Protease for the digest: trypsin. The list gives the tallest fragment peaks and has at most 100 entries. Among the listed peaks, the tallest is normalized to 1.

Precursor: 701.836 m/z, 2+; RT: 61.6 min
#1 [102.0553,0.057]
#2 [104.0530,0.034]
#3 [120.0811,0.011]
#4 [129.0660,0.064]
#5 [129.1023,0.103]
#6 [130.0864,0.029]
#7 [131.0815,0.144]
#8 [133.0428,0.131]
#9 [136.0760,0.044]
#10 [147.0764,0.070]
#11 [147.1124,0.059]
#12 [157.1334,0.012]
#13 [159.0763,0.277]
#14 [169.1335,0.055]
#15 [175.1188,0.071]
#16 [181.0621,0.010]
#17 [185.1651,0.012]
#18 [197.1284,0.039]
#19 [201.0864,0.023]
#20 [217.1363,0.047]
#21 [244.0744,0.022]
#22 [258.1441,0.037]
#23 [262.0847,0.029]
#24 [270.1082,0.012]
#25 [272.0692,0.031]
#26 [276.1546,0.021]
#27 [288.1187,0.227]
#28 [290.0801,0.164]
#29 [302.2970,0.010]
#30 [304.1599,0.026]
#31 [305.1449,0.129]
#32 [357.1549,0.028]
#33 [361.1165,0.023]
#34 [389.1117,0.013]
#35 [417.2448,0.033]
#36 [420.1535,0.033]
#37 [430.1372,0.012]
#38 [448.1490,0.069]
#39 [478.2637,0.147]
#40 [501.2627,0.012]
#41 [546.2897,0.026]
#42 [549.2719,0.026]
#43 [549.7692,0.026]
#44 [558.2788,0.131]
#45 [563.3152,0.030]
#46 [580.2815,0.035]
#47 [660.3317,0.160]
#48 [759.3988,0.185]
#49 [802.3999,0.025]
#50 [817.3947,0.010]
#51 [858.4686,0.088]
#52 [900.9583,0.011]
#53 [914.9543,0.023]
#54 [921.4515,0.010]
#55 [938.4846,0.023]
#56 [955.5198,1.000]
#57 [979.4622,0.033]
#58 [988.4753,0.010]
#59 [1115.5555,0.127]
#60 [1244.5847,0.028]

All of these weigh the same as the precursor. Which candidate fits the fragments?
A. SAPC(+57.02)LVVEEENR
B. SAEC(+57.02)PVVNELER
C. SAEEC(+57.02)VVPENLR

B, namely SAEC(+57.02)PVVNELER. Matched b and y ions per candidate: 3 for A, 15 for B and 6 for C.

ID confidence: 99%
Interpreted peaks: 175.12 = y1 | 304.16 = y2 | 417.24 = y3 | 546.29 = y4 | 660.33 = y5 | 759.40 = y6 | 858.47 = y7 | 955.52 = y8 | 478.26 = y8²⁺ | 1115.56 = y9 | 558.28 = y9²⁺ | 1244.58 = y10 | 159.08 = b2 | 288.12 = b3 | 448.15 = b4 | 938.48 = y8-NH3 | 549.27 = y9-H2O²⁺ | 549.77 = y9-NH3²⁺ | 270.11 = b3-H2O | 430.14 = b4-H2O | 131.08 = a2 | 420.15 = a4 | 169.13 = internal PV-CO | 197.13 = internal PV | 201.09 = internal AE | 262.08 = internal EC(+57.02)-CO | 272.07 = internal EC(+57.02)-H2O | 290.08 = internal EC(+57.02) | 361.12 = internal AEC(+57.02) | 102.06 = imm. E | 133.04 = imm. C(cam)